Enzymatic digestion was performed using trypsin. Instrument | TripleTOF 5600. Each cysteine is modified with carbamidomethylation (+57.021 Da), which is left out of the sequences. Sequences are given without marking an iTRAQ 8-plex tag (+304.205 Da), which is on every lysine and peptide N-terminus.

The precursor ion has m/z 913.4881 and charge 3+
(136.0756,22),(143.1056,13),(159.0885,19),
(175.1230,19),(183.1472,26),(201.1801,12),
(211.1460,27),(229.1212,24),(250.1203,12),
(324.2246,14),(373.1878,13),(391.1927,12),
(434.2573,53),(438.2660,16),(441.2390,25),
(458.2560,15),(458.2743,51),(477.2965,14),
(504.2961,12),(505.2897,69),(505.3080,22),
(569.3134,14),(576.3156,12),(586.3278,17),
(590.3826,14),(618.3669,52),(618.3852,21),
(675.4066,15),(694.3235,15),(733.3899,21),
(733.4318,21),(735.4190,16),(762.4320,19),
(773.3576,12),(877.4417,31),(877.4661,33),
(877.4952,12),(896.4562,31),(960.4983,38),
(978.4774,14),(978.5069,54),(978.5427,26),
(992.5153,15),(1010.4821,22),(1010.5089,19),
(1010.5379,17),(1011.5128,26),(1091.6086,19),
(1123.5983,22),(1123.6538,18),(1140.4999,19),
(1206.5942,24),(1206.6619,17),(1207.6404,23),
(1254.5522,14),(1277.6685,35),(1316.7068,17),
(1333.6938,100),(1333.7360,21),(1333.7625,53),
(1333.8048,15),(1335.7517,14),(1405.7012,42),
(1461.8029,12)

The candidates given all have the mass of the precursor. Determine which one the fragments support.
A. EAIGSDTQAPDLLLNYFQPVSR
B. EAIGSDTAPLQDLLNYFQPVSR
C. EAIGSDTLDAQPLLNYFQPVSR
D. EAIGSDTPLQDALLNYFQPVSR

The peptide is EAIGSDTLDAQPLLNYFQPVSR (C).

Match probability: 99%
Annotation: imm(Y) = 136.0756 | int(PL) = 211.1460 | int(LD) = 229.1212 | int(FQP) = 373.1878 | b1 = 434.2573 | y4-NH3 = 441.2390 | y4 = 458.2743 | a2 = 477.2965 | b2 = 505.2897 | y5-NH3 = 569.3134 | y5 = 586.3278 | a3 = 590.3826 | b3 = 618.3852 | b4 = 675.4066 | y6 = 733.3899 | b5 = 762.4320 | b6 = 877.4661 | y7 = 896.4562 | b7-H2O = 960.4983 | b7 = 978.5069 | y8 = 1010.5089 | b8 = 1091.6086 | y9 = 1123.5983 | b9 = 1206.5942 | b10 = 1277.6685 | y11-NH3 = 1316.7068 | y11 = 1333.7360 | b11 = 1405.7012 | y12 = 1461.8029